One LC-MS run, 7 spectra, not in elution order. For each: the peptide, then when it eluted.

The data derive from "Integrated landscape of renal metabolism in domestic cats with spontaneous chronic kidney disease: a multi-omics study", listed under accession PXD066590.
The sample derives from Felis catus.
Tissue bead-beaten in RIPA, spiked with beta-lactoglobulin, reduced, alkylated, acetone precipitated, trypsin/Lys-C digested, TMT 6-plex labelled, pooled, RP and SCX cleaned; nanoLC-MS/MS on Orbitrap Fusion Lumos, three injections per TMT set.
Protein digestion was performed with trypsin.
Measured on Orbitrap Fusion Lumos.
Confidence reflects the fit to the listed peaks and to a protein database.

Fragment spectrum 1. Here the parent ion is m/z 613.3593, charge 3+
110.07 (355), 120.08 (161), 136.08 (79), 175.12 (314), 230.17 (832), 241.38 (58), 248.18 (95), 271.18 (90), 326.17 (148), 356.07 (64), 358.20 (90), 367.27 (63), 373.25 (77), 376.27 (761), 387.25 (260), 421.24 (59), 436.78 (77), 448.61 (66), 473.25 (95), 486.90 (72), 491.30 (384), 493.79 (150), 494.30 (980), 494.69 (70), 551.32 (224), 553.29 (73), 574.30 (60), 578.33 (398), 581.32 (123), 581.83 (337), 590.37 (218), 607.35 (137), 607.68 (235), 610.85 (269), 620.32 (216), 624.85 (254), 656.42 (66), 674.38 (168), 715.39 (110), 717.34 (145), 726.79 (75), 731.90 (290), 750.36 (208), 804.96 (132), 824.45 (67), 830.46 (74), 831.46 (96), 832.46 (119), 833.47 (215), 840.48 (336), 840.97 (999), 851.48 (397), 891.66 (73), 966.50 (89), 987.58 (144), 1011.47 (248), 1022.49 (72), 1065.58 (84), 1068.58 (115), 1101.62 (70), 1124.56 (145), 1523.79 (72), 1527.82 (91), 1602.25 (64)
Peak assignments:
m/z 376.27: y(1)
m/z 491.30: y(2)
m/z 590.37: y(3)
m/z 851.48: y(5)
m/z 966.50: y(6)
m/z 1065.58: y(7)
m/z 387.25: b(3) 2+
m/z 436.78: b(4) 2+
m/z 987.58: b(5)
m/z 494.30: b(5) 2+
m/z 1101.62: b(6)
m/z 551.32: b(6) 2+
m/z 624.85: b(7) 2+
m/z 674.38: b(8) 2+
m/z 731.90: b(9) 2+
m/z 833.47: y(5)-H2O
m/z 607.35: precursor-H2O 3+
m/z 607.68: precursor-NH3 3+
m/z 120.08: imm. F
m/z 230.17: cleaved tag
Best hit: [TMT6plex]-GK[TMT6plex]EVDNFVDK[TMT6plex] [very strong]
Retention time: 53.3 min

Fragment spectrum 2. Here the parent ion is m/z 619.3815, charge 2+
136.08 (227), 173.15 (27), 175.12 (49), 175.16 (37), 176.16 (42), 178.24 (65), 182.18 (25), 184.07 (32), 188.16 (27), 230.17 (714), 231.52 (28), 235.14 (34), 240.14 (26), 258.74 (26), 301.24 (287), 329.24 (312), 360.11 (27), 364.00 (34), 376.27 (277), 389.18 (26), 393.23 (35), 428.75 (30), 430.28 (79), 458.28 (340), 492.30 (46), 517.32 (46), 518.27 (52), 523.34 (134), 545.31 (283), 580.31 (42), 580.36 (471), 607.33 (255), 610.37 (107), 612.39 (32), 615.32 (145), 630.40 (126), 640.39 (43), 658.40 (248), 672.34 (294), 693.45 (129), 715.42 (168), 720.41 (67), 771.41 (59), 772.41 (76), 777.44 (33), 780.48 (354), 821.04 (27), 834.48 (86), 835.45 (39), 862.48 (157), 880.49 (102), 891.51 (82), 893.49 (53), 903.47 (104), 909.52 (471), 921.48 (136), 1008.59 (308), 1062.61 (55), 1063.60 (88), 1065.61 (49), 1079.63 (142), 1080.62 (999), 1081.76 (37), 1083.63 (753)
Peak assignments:
m/z 376.27: y(1)
m/z 523.34: y(2)
m/z 580.36: y(3)
m/z 693.45: y(4)
m/z 780.48: y(5)
m/z 909.52: y(6)
m/z 329.24: b(1)
m/z 458.28: b(2)
m/z 545.31: b(3)
m/z 658.40: b(4)
m/z 715.42: b(5)
m/z 862.48: b(6)
m/z 891.51: y(6)-H2O
m/z 640.39: b(4)-H2O
m/z 301.24: a(1)
m/z 430.28: a(2)
m/z 517.32: a(3)
m/z 630.40: a(4)
m/z 610.37: precursor-H2O 2+
m/z 230.17: cleaved tag
Best hit: [TMT6plex]-VESLGFK[TMT6plex] [very strong]
Retention time: 91.1 min

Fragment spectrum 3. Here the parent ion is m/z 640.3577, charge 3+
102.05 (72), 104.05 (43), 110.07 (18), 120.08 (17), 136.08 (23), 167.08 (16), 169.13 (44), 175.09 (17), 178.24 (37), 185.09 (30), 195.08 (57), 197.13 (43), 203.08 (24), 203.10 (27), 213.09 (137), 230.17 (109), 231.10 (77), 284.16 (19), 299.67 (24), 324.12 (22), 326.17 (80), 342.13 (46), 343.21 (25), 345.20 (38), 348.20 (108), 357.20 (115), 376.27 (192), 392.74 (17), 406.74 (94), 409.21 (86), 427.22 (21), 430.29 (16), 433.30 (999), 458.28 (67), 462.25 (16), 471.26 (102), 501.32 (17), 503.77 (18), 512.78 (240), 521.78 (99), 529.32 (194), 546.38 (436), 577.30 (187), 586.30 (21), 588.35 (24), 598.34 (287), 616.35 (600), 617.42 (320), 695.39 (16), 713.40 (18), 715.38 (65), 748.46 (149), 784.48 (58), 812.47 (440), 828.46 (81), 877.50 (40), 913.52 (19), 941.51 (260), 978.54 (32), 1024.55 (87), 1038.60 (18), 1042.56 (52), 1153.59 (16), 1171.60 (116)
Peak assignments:
m/z 376.27: y(1)
m/z 433.30: y(2)
m/z 546.38: y(3)
m/z 617.42: y(4)
m/z 748.46: y(5)
m/z 877.50: y(6)
m/z 978.54: y(7)
m/z 345.20: b(1)
m/z 458.28: b(2)
m/z 529.32: b(3)
m/z 616.35: b(4)
m/z 713.40: b(5)
m/z 812.47: b(6)
m/z 941.51: b(7)
m/z 1042.56: b(8)
m/z 1171.60: b(9)
m/z 598.34: b(4)-H2O
m/z 695.39: b(5)-H2O
m/z 1024.55: b(8)-H2O
m/z 1153.59: b(9)-H2O
m/z 430.29: a(2)
m/z 501.32: a(3)
m/z 588.35: a(4)
m/z 784.48: a(6)
m/z 913.52: a(7)
m/z 167.08: int(SP-H2O)
m/z 169.13: int(PV-CO)
m/z 175.09: int(MA-CO)
m/z 185.09: int(SP)
m/z 197.13: int(PV)
m/z 203.08: int(MA)
m/z 203.10: int(ET-CO)
m/z 213.09: int(ET-H2O)
m/z 231.10: int(ET)
m/z 284.16: int(SPV)
m/z 326.17: int(PVE)
m/z 427.22: int(PVET)
m/z 102.05: imm. E
m/z 104.05: imm. M
m/z 230.17: cleaved tag
Best hit: [TMT6plex]-DLASPVETEMALGK[TMT6plex] [very strong]
Retention time: 125.6 min

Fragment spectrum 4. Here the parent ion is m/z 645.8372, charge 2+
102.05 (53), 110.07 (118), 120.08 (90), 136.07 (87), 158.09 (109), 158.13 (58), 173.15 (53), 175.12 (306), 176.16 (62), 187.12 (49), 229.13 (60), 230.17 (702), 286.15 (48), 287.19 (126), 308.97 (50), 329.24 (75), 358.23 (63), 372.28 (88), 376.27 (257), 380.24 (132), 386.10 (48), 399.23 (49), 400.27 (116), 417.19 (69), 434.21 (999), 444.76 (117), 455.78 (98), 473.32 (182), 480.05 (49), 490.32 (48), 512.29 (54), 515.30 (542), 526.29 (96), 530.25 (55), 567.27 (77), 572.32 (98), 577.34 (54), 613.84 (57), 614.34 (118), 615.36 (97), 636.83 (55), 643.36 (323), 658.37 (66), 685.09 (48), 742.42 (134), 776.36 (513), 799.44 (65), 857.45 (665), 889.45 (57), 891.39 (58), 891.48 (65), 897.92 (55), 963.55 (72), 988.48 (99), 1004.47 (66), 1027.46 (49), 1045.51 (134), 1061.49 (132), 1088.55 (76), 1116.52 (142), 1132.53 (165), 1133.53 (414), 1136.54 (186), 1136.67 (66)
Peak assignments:
m/z 175.12: y(1)
m/z 434.21: y(4)
m/z 776.36: y(8)
m/z 891.39: y(9)
m/z 1004.47: y(10)
m/z 287.19: b(1)
m/z 400.27: b(2)
m/z 515.30: b(3)
m/z 572.32: b(4)
m/z 643.36: b(5)
m/z 742.42: b(6)
m/z 857.45: b(7)
m/z 988.48: b(8)
m/z 1045.51: b(9)
m/z 158.09: y(1)-NH3
m/z 229.13: y(2)-NH3
m/z 286.15: y(3)-NH3
m/z 417.19: y(4)-NH3
m/z 372.28: a(2)
m/z 615.36: a(5)
m/z 636.83: precursor-H2O 2+
m/z 230.17: cleaved tag
Best hit: [TMT6plex]-GLDGAVDMGAR [very strong]
Retention time: 52.0 min

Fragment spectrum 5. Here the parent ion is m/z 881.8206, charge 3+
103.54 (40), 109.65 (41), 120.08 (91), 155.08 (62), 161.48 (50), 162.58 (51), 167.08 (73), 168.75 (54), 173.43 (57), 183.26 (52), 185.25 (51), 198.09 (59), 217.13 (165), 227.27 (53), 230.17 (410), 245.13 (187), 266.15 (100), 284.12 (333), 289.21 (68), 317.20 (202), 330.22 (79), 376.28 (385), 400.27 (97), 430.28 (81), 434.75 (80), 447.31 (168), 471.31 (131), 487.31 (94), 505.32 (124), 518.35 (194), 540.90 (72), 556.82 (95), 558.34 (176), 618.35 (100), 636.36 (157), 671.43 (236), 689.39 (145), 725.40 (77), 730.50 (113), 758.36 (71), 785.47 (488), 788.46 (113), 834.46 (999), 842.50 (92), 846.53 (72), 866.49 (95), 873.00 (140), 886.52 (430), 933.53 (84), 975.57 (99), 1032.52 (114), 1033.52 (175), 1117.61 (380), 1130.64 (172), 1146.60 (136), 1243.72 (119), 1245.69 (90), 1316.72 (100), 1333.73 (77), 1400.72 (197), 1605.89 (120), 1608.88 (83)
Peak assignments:
m/z 376.28: y(1)
m/z 505.32: y(2)
m/z 636.36: y(3)
m/z 834.46: y(5)
m/z 933.53: y(6)
m/z 1117.61: y(8)
m/z 1400.72: y(11)
m/z 400.27: b(2)
m/z 471.31: b(3)
m/z 558.34: b(4)
m/z 671.43: b(5)
m/z 785.47: b(6)
m/z 886.52: b(7)
m/z 1130.64: b(9)
m/z 1243.72: b(10)
m/z 487.31: y(2)-H2O
m/z 618.35: y(3)-H2O
m/z 1605.89: b(14)-H2O
m/z 217.13: int(PF-CO)
m/z 245.13: int(PF)
m/z 284.12: int(PAD)
m/z 120.08: imm. F
m/z 230.17: cleaved tag
Best hit: [TMT6plex]-AVASLNTPFIPADPSVPTMEK[TMT6plex] [very strong]
Retention time: 145.1 min

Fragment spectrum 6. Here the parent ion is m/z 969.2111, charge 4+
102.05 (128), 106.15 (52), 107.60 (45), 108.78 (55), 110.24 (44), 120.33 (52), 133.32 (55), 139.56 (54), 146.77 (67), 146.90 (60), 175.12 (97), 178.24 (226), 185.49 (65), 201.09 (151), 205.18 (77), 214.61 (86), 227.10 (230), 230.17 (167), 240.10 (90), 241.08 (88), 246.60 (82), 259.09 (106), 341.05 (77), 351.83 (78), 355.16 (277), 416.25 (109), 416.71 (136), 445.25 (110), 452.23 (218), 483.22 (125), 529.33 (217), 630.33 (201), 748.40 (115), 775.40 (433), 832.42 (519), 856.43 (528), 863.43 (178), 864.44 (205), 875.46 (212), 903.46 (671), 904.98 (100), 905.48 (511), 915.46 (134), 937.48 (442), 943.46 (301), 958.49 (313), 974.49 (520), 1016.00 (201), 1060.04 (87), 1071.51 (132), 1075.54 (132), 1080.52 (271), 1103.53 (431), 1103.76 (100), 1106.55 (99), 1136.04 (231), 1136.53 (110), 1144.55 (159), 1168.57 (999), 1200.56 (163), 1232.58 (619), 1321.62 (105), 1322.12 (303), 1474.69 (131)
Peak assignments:
m/z 175.12: y(1)
m/z 445.25: y(4)
m/z 630.33: y(6)
m/z 856.43: y(8)
m/z 943.46: y(9)
m/z 1071.51: y(10)
m/z 1168.57: y(11)
m/z 864.44: y(14) 2+
m/z 958.49: y(16) 2+
m/z 1016.00: y(17) 2+
m/z 1080.52: y(18) 2+
m/z 1144.55: y(19) 2+
m/z 1321.62: y(22) 2+
m/z 416.25: b(1)
m/z 529.33: b(2)
m/z 775.40: b(4)
m/z 832.42: b(5)
m/z 903.46: b(6)
m/z 974.49: b(7)
m/z 1103.53: b(8)
m/z 1232.58: b(9)
m/z 1136.04: y(19)-NH3 2+
m/z 875.46: a(6)
m/z 1075.54: a(8)
m/z 201.09: int(AE)
m/z 227.10: int(EP)
m/z 241.08: int(EE-H2O)
m/z 259.09: int(EE)
m/z 355.16: int(PEQ)
m/z 483.22: int(PEQQ)
m/z 102.05: imm. E
m/z 230.17: cleaved tag
m/z 1322.12: y(22) 2+ isotope
Best hit: [TMT6plex]-WLMDGAAEEPEQQEDSTSK[TMT6plex]DPQSPEGQAQAR [very strong]
Retention time: 96.7 min

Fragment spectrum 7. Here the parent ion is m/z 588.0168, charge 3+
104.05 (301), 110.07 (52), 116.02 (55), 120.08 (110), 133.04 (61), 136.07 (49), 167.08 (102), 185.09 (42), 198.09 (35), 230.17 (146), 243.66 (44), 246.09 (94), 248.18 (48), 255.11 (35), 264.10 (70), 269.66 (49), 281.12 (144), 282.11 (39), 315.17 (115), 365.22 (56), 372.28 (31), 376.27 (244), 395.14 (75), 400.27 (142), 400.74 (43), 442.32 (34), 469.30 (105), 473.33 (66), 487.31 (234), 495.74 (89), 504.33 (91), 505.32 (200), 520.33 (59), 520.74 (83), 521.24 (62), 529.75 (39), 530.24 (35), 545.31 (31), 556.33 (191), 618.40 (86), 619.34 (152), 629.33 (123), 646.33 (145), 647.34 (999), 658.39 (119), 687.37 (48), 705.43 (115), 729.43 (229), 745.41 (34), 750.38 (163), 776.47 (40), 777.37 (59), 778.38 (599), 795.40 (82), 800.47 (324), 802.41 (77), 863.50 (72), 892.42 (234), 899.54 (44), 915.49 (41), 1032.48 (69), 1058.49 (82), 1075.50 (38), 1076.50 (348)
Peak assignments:
m/z 376.27: y(1)
m/z 505.32: y(2)
m/z 618.40: y(3)
m/z 705.43: y(4)
m/z 776.47: y(5)
m/z 863.50: y(6)
m/z 442.32: b(2)
m/z 658.39: b(4)
m/z 729.43: b(5)
m/z 800.47: b(6)
m/z 899.54: b(7)
m/z 487.31: y(2)-H2O
m/z 230.17: cleaved tag
Best hit: [TMT6plex]-VLSEAAVSASLEK[TMT6plex] [very strong]
Retention time: 116.5 min